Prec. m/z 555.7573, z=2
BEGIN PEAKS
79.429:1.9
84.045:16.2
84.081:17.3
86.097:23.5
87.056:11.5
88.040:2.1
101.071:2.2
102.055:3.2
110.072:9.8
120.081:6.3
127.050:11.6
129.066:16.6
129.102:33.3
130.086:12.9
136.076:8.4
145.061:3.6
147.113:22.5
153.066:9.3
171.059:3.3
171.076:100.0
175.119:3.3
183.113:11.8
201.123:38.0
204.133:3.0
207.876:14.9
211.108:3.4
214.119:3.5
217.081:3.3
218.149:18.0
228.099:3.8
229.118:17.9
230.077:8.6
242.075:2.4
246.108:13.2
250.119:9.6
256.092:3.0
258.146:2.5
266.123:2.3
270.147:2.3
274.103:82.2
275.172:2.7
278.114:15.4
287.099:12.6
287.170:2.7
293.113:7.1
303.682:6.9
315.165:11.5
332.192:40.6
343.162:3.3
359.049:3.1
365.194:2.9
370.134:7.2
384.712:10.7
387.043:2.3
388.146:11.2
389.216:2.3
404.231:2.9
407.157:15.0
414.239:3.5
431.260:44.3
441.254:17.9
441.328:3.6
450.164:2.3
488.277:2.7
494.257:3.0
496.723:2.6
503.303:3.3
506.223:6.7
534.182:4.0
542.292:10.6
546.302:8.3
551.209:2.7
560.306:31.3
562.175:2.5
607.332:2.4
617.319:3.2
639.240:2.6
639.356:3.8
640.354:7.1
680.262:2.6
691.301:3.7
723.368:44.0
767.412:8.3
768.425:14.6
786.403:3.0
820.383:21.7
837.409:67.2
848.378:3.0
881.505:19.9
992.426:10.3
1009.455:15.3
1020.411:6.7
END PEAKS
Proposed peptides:
  TD(cam)NYEVNAK - 90%
Theoretical neutral mass: 1109.4989 Da
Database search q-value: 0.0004
Measured neutral mass: 1109.500 Da
What each peak is: 147.113 (y1) | 218.149 (y2) | 332.192 (y3) | 431.260 (y4) | 560.306 (y5) | 723.368 (y6) | 837.409 (y7) | 1009.455 (y8) | 274.103 (b2) | 388.146 (b3) | 551.209 (b4) | 129.102 (y1-H2O) | 130.086 (y1-NH3) | 201.123 (y2-NH3) | 315.165 (y3-NH3) | 414.239 (y4-NH3) | 542.292 (y5-H2O) | 820.383 (y7-NH3) | 992.426 (y8-NH3) | 496.723 (y8-NH3++) | 256.092 (b2-H2O) | 370.134 (b3-H2O) | 534.182 (b4-NH3) | 246.108 (a2) | 211.108 (internal EV-H2O) | 214.119 (internal VN) | 229.118 (internal EV) | 250.119 (internal NY-CO) | 278.114 (internal NY) | 287.099 (internal D(cam)N) | 293.113 (internal YE) | 343.162 (internal EVN) | 407.157 (internal NYE) | 450.164 (internal D(cam)NY) | 506.223 (internal NYEV) | 84.045 (E-H2O immonium) | 84.081 (K-NH3 immonium) | 87.056 (N immonium) | 102.055 (E immonium) | 136.076 (Y immonium)

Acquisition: Sample organism: Burkholderia sp. H5.7(2011). Recorded for this sample: strain: SRS-46; genome: SAMN08567954; material: cells; treatment: uranyl nitrate; dose: 1000 µM uranium; time: 1 day; medium: 4 M medium with 0.04% yeast extract. Digestion: trypsin. Instrument of acquisition: Q Exactive.